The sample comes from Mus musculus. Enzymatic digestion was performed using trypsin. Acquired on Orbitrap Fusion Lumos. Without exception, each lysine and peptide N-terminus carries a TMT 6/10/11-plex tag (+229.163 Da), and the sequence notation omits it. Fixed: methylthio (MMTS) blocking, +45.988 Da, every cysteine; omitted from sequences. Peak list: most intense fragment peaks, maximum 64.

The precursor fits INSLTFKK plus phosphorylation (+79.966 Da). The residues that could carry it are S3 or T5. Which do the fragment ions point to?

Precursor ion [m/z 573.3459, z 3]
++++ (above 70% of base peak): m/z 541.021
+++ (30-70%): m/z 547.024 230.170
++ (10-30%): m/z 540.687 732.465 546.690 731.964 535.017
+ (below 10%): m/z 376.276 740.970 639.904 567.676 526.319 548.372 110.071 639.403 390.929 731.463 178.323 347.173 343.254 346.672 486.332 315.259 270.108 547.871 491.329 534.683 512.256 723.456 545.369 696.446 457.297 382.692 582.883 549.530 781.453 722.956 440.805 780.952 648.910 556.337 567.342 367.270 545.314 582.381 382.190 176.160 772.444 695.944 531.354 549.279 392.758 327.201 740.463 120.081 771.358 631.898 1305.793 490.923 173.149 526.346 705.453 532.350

The site is S3: INS[Phospho]LTFKK. Looking at y4 2+ at 491.329 and y5 2+ at 547.871, the match is with S3, not with T5.

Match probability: 0.99
Interpreted peaks:
120.081	F immonium
230.170	tag ion
315.259	a1
343.254	b1
367.270	y2 2+
376.276	y1
440.805	y3 2+
457.297	b2
491.329	y4 2+
526.319	b3-H3PO4
540.687	prec-H3PO4 3+
547.871	y5 2+
567.342	prec-H2O 3+
567.676	prec-NH3 3+
582.381	y6-H3PO4 2+
639.403	b4-H3PO4